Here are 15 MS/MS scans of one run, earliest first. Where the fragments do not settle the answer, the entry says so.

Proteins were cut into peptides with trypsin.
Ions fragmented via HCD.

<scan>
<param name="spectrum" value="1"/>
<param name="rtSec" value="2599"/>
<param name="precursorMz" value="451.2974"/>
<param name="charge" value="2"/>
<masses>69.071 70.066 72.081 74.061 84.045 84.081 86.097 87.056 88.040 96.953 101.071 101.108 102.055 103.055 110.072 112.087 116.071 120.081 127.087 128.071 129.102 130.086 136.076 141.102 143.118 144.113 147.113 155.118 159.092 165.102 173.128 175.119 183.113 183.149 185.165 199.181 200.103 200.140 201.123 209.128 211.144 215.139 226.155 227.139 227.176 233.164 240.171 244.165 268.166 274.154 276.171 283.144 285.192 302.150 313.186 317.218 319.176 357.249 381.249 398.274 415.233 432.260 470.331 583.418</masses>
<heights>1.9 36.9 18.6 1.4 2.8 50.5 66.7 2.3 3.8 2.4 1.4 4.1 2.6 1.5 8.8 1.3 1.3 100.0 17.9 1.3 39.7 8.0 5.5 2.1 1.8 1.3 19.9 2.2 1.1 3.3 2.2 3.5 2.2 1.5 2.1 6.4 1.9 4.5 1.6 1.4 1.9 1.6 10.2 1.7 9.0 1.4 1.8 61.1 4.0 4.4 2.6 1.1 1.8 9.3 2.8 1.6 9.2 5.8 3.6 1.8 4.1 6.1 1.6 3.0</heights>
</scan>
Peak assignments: P immonium (70.066) | K-NH3 immonium (84.081) | L/I immonium (86.097) | K immonium (101.108) | F immonium (120.081) | y1-H2O (129.102) | y1-NH3 (130.086) | y1 (147.113) | IP-CO internal (183.149) | LL-CO internal (199.181) | IP internal (211.144) | y2-H2O (226.155) | y2-NH3 (227.139) | LL internal (227.176) | y2 (244.165) | K[+43.0058]L internal (285.192) | b2-NH3 (302.150) | b2 (319.176) | y3 (357.249) | K[+43.0058]LL internal (398.274) | b3-NH3 (415.233) | b3 (432.260) | y4 (470.331) | y5 (583.418)
Peptide: FK[+43.0058]LLIPK 0.50; or [+43.0058]-FKLLIPK 0.35
Observed mass: 900.580 Da

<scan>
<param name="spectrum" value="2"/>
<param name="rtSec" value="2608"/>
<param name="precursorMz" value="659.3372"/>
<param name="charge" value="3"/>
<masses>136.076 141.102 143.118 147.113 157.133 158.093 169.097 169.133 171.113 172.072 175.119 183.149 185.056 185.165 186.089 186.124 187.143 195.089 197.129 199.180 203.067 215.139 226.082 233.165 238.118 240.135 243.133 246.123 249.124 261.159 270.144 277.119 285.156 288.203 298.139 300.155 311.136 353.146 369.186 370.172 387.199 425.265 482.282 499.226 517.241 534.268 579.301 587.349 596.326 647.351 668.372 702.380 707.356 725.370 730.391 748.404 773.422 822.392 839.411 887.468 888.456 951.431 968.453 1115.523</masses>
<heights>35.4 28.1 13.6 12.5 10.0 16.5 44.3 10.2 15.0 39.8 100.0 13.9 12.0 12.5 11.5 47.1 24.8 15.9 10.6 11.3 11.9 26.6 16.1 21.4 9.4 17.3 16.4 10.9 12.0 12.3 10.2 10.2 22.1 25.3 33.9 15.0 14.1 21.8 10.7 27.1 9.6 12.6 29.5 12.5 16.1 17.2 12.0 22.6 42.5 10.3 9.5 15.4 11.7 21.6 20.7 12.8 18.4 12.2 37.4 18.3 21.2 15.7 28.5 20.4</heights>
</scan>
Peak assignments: y1-NH3 (158.093) | y1 (175.119) | y2 (288.203) | b3-H2O (369.186) | b3-NH3 (370.172) | b3 (387.199) | y3 (425.265) | y4 (482.282) | b4-NH3 (517.241) | b4 (534.268) | y5-NH3 (579.301) | y5 (596.326) | b5 (647.351) | y6-H2O (707.356) | y6 (725.370) | b6-H2O (730.391) | b6 (748.404) | y7-NH3 (822.392) | y7 (839.411) | y8-NH3 (951.431) | y8 (968.453) | y9 (1115.523)
Peptide: [+57.0215]-SNKFLTLFENENGHIR 0.45; or SNK[+57.0215]FLTLFENENGHIR 0.30
Observed mass: 1974.990 Da

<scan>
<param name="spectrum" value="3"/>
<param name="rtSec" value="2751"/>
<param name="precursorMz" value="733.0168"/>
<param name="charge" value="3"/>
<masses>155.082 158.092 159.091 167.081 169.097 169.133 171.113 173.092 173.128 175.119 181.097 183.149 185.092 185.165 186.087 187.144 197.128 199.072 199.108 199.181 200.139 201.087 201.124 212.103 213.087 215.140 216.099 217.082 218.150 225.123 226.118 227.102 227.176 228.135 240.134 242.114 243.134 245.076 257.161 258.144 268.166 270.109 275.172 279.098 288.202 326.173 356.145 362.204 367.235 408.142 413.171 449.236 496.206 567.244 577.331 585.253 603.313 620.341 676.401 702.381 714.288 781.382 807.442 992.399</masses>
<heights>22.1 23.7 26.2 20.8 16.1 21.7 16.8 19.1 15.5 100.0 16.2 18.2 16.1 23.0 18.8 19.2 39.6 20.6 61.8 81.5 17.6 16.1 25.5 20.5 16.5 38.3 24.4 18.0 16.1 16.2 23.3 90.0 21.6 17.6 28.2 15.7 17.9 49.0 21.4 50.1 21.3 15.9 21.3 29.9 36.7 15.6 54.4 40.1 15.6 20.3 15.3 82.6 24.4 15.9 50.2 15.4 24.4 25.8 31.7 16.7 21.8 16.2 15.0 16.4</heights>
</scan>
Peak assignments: none
Peptide: no peptide assigned
Observed mass: 2196.029 Da

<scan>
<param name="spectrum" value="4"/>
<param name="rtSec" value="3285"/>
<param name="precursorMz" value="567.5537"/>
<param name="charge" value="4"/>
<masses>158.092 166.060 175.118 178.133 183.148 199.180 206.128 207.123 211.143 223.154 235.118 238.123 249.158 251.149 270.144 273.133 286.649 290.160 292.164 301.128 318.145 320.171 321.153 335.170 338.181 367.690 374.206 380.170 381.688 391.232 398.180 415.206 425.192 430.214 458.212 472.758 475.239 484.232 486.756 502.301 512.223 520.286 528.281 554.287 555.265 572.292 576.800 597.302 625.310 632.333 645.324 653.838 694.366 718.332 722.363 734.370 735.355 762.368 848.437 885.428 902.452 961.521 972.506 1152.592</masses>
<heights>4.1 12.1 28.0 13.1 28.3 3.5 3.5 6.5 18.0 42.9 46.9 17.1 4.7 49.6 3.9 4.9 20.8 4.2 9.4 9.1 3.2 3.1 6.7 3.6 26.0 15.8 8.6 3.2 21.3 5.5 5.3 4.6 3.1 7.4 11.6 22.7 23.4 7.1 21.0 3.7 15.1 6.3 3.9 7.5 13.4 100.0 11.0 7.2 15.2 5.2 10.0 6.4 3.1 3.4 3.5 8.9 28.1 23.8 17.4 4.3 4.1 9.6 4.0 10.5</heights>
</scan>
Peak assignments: y1-NH3 (158.092) | y1 (175.118) | PI-CO internal (183.148) | HP-CO internal (207.123) | PI internal (211.143) | a2 (223.154) | HP internal (235.118) | y3++ (238.123) | b2 (251.149) | HY-CO internal (273.133) | y4++ (286.649) | HY internal (301.128) | b8+++ (320.171) | y2-NH3 (321.153) | b3 (338.181) | PIY internal (374.206) | YPH internal (398.180) | y3-NH3 (458.212) | y3 (475.239) | y4-NH3 (555.265) | y4 (572.292) | b10-NH3++ (645.324) | b10++ (653.838) | y5-NH3 (718.332) | y5 (735.355) | y6 (848.437) | y7 (961.521)
Peptide: HLSC[+57.0215]LHPIYK[+57.0215]LLYPHYR 0.35; or HLSC[+57.0215]LH[+57.0215]PIYKLLYPHYR 0.25; or [+57.0215]-HLSC[+57.0215]LHPIYKLLYPHYR 0.10
Observed mass: 2266.186 Da

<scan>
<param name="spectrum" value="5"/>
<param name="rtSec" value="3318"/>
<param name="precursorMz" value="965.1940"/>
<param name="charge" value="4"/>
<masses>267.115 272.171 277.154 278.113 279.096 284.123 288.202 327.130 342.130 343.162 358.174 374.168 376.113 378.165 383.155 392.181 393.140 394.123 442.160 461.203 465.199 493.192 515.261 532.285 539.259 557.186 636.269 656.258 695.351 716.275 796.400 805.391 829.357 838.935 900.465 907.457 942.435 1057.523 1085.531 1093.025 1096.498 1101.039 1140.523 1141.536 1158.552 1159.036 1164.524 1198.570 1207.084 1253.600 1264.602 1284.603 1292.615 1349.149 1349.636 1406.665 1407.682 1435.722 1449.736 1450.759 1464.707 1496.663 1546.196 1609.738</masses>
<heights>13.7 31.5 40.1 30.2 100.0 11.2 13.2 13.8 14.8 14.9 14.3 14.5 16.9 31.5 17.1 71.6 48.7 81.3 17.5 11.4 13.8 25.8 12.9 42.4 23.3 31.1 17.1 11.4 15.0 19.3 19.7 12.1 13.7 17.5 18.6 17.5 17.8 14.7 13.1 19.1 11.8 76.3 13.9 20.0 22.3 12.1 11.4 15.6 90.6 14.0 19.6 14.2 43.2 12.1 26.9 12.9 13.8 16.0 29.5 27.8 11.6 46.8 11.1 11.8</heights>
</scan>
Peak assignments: y2 (272.171) | b2 (277.154) | YN internal (278.113) | YD internal (279.096) | NPD internal (327.130) | NDL internal (343.162) | PYP internal (358.174) | b3-H2O (374.168) | YDV internal (378.165) | b3 (392.181) | YND internal (393.140) | DYD internal (394.123) | YDY internal (442.160) | DYDV internal (493.192) | y4-NH3 (515.261) | y4 (532.285) | YDYD internal (557.186) | y5 (695.351) | y6 (796.400) | y15++ (838.935) | y19++ (1057.523) | y20++ (1101.039) | y10 (1140.523) | y21++ (1158.552) | y22-NH3++ (1198.570) | y22++ (1207.084) | y11 (1253.600) | y24++ (1292.615) | y25++ (1349.149) | y26++ (1406.665) | y13 (1449.736)
Peptide: IYDYDVYNDLGNPDSGENHARPVLGGSE[+14.0157]TYPYPR 0.85
Error: -3.5 ppm
Observed mass: 3856.747 Da
Residues the ladder does not order: I1-Y2, Y4-N8, G11-N12, G16-H19, A20-R21, P22-V23, G25-E28, P31-Y32, P33-R34

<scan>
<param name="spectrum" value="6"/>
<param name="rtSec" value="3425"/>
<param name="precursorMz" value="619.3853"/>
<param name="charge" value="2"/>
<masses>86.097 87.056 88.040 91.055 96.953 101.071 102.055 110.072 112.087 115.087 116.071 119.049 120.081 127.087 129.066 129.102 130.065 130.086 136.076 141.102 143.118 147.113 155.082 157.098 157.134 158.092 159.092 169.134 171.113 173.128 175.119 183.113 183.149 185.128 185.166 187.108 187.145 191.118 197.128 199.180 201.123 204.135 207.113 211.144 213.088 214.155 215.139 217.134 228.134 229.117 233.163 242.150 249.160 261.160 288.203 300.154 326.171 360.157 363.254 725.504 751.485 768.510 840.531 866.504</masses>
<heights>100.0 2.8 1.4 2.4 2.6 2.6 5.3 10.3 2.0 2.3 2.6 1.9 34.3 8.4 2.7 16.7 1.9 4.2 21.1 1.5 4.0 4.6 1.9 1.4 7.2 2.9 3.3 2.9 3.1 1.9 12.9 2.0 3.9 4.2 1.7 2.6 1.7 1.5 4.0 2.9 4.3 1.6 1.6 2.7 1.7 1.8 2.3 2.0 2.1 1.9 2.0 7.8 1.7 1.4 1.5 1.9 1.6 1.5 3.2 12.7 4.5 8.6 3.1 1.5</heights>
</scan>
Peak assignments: none
Peptide: unidentified
Observed mass: 1236.756 Da

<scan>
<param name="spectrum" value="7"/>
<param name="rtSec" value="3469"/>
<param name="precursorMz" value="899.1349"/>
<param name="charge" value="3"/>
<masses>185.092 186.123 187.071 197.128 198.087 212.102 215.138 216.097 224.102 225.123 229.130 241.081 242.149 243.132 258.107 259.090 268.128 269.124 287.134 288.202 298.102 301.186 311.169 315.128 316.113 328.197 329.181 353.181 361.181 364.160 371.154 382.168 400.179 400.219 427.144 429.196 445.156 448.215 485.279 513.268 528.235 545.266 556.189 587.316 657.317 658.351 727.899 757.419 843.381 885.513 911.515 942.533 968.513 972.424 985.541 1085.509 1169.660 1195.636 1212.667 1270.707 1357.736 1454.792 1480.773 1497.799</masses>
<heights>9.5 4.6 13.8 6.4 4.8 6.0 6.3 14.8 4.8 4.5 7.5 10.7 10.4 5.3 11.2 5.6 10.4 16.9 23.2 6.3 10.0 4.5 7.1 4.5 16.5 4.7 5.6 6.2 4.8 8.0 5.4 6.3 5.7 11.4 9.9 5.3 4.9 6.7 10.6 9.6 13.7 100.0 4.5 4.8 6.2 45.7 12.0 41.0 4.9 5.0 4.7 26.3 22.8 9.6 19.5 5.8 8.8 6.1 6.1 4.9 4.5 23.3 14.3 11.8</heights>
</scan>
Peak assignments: none
Peptide: unknown
Observed mass: 2694.383 Da

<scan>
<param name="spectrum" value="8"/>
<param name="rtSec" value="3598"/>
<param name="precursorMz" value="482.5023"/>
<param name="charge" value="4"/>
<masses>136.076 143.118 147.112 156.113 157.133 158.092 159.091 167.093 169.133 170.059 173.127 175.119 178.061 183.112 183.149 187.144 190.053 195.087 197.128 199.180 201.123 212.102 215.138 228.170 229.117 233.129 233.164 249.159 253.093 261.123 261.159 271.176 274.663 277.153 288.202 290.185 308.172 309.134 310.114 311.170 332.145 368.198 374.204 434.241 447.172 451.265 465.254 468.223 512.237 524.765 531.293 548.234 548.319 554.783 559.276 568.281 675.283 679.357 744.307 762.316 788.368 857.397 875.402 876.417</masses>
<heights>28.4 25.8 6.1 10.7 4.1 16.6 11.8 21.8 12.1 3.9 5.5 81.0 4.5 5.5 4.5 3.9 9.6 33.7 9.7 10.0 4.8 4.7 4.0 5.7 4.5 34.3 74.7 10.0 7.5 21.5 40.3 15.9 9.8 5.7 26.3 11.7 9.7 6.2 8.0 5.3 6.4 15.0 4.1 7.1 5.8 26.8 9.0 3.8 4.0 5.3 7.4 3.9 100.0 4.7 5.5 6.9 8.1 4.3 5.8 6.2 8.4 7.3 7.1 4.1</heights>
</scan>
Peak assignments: Y immonium (136.076) | y1-NH3 (158.092) | SI-CO internal (173.127) | y1 (175.119) | SI-H2O internal (183.112) | SI internal (201.123) | LD internal (229.117) | PY-CO internal (233.129) | a2 (233.164) | YL-CO internal (249.159) | DH internal (253.093) | PY internal (261.123) | b2 (261.159) | y2-NH3 (271.176) | y4++ (274.663) | YL internal (277.153) | y2 (288.202) | H[+57.0215]D internal (310.114) | HH[+57.0215] internal (332.145) | PYL internal (374.204) | y3-NH3 (434.241) | DHH[+57.0215] internal (447.172) | y3 (451.265) | b8++ (524.765) | y4-NH3 (531.293) | y4 (548.319) | b9-H2O++ (559.276) | b9++ (568.281) | y5 (679.357)
Peptide: LFLLDHH[+57.0215]DSIMPYLR 0.25; or LFLLDH[+57.0215]HDSIMPYLR 0.25; or LFLLDHHD[+57.0215]SIMPYLR 0.10; or LFLLD[+57.0215]HHDSIMPYLR 0.10
Observed mass: 1925.980 Da

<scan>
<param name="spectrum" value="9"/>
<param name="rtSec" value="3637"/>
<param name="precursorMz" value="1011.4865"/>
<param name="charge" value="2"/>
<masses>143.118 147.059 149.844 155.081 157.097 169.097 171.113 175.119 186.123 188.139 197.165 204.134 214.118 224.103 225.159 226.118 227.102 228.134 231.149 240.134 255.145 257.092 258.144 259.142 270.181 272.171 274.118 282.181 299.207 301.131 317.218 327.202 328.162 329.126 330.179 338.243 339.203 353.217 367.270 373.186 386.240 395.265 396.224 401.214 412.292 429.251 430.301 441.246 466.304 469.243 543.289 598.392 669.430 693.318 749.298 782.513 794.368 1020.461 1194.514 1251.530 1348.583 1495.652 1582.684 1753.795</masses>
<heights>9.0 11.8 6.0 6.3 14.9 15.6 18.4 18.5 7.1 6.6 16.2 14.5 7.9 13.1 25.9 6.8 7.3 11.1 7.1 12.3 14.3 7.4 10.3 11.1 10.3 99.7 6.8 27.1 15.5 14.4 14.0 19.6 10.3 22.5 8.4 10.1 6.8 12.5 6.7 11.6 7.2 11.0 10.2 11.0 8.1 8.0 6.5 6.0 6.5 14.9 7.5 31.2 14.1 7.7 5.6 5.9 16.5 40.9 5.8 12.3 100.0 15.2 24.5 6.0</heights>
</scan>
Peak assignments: LG-CO internal (143.118) | PG internal (155.081) | b2 (157.097) | LG internal (171.113) | y1 (175.119) | PE internal (227.102) | GLS-H2O internal (240.134) | y2-NH3 (255.145) | GLS internal (258.144) | b3 (270.181) | y2 (272.171) | a4 (299.207) | b4 (327.202) | PGC[+71.0371] internal (329.126) | y3 (401.214) | y5 (693.318) | PETYEE internal (749.298) | y6 (794.368) | y8 (1020.461) | y9 (1194.514) | y10 (1251.530) | y11 (1348.583) | y12 (1495.652) | y13 (1582.684)
Peptide: GVLGLSFPGC[+71.0371]PETYEEPR 0.90
Error: +1.0 ppm
Observed mass: 2020.958 Da
Residues the ladder does not order: G1-V2, P11-E12, Y14-E15

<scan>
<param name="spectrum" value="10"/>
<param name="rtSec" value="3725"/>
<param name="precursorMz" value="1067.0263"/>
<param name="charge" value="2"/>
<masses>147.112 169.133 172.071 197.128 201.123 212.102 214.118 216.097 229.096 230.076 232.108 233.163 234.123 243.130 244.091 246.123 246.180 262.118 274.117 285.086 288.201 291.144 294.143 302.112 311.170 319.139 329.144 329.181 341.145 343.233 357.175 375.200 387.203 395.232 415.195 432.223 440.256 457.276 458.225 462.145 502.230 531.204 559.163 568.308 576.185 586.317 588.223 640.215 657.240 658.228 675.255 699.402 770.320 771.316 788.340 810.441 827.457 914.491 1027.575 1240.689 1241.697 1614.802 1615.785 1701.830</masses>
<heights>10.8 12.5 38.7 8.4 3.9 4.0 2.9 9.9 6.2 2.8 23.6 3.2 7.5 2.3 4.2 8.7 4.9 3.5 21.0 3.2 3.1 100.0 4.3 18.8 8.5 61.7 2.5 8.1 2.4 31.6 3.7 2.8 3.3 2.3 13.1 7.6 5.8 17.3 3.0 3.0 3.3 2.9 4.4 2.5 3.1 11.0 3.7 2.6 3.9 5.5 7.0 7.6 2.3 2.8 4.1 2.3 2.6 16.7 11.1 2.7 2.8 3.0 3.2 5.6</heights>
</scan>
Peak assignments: y1 (147.112) | PV-CO internal (169.133) | b1 (172.071) | PV internal (197.128) | LS internal (201.123) | NP internal (212.102) | NV internal (214.118) | SQ internal (216.097) | DN internal (230.076) | EN internal (244.091) | y2 (246.180) | a2 (291.144) | b2-NH3 (302.112) | NPV internal (311.170) | b2 (319.139) | DNV internal (329.144) | ISQ internal (329.181) | ENP internal (341.145) | y3 (343.233) | IEN internal (357.175) | b3-NH3 (415.195) | b3 (432.223) | y4 (457.276) | SQIE internal (458.225) | b4-NH3 (502.230) | y5-H2O (568.308) | y5 (586.317) | y6 (699.402) | y7-NH3 (810.441) | y7 (827.457) | y8 (914.491) | y9 (1027.575) | y11 (1240.689) | y11 isotope (1241.697) | y15 (1614.802) | y16 (1701.830)
Peptide: [+57.0215]-NFLSGSDDNVISQIENPVK 0.85
Error: -0.2 ppm
Observed mass: 2132.038 Da
Residues the ladder does not order: G5-D8, N9-V10

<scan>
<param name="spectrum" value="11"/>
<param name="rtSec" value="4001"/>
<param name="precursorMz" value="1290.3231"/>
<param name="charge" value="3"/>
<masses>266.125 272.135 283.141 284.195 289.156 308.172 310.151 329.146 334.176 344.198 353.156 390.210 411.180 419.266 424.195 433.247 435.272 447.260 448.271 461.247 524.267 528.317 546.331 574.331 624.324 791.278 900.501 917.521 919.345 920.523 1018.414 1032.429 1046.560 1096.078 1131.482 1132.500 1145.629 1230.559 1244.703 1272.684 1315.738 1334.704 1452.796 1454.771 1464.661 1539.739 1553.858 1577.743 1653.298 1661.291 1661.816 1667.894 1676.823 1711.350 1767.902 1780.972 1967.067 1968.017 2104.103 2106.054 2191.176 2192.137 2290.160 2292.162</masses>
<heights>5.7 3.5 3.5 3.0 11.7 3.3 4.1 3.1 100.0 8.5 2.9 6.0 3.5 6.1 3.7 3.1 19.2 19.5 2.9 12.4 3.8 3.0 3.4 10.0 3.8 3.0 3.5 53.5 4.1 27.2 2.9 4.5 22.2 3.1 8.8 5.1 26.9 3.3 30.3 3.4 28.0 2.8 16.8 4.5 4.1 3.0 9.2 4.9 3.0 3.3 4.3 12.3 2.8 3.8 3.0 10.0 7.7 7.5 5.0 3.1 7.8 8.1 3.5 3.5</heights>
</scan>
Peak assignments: HQ internal (266.125) | y2-NH3 (272.135) | VIA internal (284.195) | HAV internal (308.172) | THA internal (310.151) | VND internal (329.146) | b3 (334.176) | PFV internal (344.198) | NTH internal (353.156) | y3 (390.210) | a4 (419.266) | NTHA internal (424.195) | b4 (447.260) | y4 (461.247) | b5-H2O (528.317) | b5 (546.331) | y5 (574.331) | y8-NH3 (900.501) | y8 (917.521) | y9 (1046.560) | y10 (1145.629) | y11 (1244.703) | y12 (1315.738) | y13 (1452.796) | y14 (1553.858) | y15 (1667.894) | y16 (1780.972) | y17 (1967.067) | y18 (2104.103)
Peptide: AYVIVNDSC[+57.0215]YHQLVTHWLNTHAVVEPFVIATNR at M+2 0.50; or AYVIVN[+0.9840]DSC[+57.0215]YHQLVTHWLNTHAVVEPFVIATNR at M+1 0.35; or AYVIVNDSC[+57.0215]YHQ[+0.9840]LVTHWLNTHAVVEPFVIATNR at M+1 0.10
Observed mass: 3867.947 Da (M+2 peak)

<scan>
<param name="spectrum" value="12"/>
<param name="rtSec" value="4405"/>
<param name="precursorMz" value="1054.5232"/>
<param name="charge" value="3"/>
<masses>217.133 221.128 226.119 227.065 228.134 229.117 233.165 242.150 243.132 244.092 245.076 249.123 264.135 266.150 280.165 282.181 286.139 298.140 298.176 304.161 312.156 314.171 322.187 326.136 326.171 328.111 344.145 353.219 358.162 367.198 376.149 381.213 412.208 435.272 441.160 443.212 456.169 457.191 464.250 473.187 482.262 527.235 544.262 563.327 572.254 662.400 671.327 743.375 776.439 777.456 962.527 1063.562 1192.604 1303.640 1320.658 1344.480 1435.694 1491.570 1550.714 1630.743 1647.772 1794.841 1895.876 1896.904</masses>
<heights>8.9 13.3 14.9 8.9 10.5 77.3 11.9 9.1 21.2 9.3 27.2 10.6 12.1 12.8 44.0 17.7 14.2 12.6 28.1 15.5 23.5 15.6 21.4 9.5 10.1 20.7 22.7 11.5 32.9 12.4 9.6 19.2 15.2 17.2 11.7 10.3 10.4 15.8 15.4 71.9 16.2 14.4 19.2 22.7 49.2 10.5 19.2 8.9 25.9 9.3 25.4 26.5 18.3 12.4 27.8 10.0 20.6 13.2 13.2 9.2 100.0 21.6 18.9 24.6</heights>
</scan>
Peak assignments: TF-CO internal (221.128) | ED-H2O internal (227.065) | VQ internal (228.134) | b2 (229.117) | QL internal (242.150) | LE internal (243.132) | DQ internal (244.092) | ED internal (245.076) | TF internal (249.123) | PVT-H2O internal (280.165) | TPS internal (286.139) | PVT internal (298.176) | DVV internal (314.171) | y2 (322.187) | EDV-H2O internal (326.136) | PDD internal (328.111) | EDV internal (344.145) | b3 (358.162) | PSPV internal (381.213) | y3 (435.272) | EDVV internal (443.212) | PDDQ internal (456.169) | b4 (473.187) | PSPVT internal (482.262) | a5 (544.262) | y4 (563.327) | b5 (572.254) | y5 (662.400) | b6 (671.327) | y6 (776.439) | y7 (962.527) | y8 (1063.562) | y9 (1192.604) | y10-NH3 (1303.640) | y10 (1320.658) | y11 (1435.694) | y12 (1550.714) | y13-NH3 (1630.743) | y13 (1647.772) | y14 (1794.841) | y15 (1895.876)
Peptide: DLEDVVITPSPVTFPDDQETWNVQLFR at M+1 0.99
Observed mass: 3160.548 Da (M+1 peak)
Residues the ladder does not order: D1-L2, I7-V12, F26-R27

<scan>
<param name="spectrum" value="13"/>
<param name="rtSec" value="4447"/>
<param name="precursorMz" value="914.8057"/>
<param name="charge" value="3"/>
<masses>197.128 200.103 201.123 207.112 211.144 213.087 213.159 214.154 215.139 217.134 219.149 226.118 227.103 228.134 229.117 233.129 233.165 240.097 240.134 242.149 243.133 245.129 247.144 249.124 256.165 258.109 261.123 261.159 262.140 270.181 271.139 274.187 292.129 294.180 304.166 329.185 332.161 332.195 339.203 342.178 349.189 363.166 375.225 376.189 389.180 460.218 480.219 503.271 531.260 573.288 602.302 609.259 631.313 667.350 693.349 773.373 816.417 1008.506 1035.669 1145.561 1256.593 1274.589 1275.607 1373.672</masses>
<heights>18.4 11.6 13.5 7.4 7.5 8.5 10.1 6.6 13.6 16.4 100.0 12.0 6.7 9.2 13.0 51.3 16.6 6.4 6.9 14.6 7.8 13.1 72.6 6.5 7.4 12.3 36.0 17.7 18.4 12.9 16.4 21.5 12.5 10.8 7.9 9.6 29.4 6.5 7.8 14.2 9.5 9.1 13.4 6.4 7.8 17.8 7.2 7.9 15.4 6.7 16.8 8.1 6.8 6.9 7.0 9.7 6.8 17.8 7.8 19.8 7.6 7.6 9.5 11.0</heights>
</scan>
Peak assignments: a2 (219.149) | b2 (247.144) | AAI internal (256.165) | y2 (262.140) | AQA internal (271.139) | PYA internal (332.161) | AIF internal (332.195) | AQAA internal (342.178) | YAQ internal (363.166) | y3 (375.225) | PYAQ internal (460.218) | PYAQA internal (531.260) | y10++ (573.288) | y9 (1008.506) | y10 (1145.561) | y11-H2O (1256.593) | y11 (1274.589) | y12 (1373.672)
Peptide: VFFPYAQAAIFLVEHGADVYQIDK at M+1 0.45; or VFFPYAQAALFLVEHGADVYQIDK at M+1 0.45
Observed mass: 2741.395 Da (M+1 peak)

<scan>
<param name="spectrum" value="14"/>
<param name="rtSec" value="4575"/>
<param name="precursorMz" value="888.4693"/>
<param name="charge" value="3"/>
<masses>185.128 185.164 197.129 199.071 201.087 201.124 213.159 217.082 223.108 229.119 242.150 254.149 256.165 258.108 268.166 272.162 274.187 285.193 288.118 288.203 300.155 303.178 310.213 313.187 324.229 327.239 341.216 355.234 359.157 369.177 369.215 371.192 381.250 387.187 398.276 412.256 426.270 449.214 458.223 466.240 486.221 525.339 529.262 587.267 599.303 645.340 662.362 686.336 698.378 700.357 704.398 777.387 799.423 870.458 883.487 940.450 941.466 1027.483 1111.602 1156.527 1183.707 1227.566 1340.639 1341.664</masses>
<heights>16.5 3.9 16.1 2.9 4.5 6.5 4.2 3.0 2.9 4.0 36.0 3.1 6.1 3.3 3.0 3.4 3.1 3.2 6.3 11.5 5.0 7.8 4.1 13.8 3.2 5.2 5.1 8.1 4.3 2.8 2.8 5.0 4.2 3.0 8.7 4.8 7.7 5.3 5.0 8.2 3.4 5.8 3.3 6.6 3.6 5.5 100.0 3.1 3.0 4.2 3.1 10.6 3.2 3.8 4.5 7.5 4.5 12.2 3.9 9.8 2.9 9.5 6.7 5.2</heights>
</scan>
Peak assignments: IA internal (185.128) | LV-CO internal (185.164) | PV internal (197.129) | TD-H2O internal (199.071) | AE internal (201.087) | VT internal (201.124) | LV internal (213.159) | TD internal (217.082) | LD internal (229.119) | b3 (242.150) | AVT-H2O internal (254.149) | ALA internal (256.165) | DAA internal (258.108) | AVT internal (272.162) | TDA internal (288.118) | ALD internal (300.155) | y3 (303.178) | a4 (327.239) | b4 (355.234) | TDAA internal (359.157) | DAAL internal (371.192) | AVTD internal (387.187) | a5 (398.276) | b5 (426.270) | y4-NH3 (449.214) | y4 (466.240) | b6 (525.339) | y6-NH3 (645.340) | y6 (662.362) | y7 (777.387) | b10 (883.487) | y8 (940.450) | y9 (1027.483) | b12 (1111.602) | y10 (1156.527) | y11 (1227.566) | y12 (1340.639)
Peptide: GIALAVTDAALDLVLAESYDPVYGAR 0.99
Error: +0.3 ppm
Observed mass: 2662.386 Da
Residues the ladder does not order: G1-A3, T7-A10, L11-D12, L13-V14, P21-V22, G24-R26

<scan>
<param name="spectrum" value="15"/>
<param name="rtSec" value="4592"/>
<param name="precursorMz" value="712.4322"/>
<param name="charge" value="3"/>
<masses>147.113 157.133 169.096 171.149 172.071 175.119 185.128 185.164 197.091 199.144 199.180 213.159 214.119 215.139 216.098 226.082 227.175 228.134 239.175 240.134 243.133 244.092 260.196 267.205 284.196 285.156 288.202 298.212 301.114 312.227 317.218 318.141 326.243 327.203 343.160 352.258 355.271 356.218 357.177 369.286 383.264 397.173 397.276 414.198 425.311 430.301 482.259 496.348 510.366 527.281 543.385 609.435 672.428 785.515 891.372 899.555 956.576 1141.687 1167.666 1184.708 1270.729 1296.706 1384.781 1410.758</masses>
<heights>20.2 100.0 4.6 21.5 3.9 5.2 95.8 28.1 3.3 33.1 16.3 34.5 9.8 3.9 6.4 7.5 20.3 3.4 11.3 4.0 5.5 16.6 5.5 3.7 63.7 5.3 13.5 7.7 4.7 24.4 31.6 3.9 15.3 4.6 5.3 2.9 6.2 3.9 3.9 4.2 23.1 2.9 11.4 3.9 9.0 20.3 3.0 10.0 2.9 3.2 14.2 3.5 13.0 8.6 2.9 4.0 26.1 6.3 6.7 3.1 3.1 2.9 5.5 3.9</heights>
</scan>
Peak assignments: none
Peptide: no confident match
Observed mass: 2134.275 Da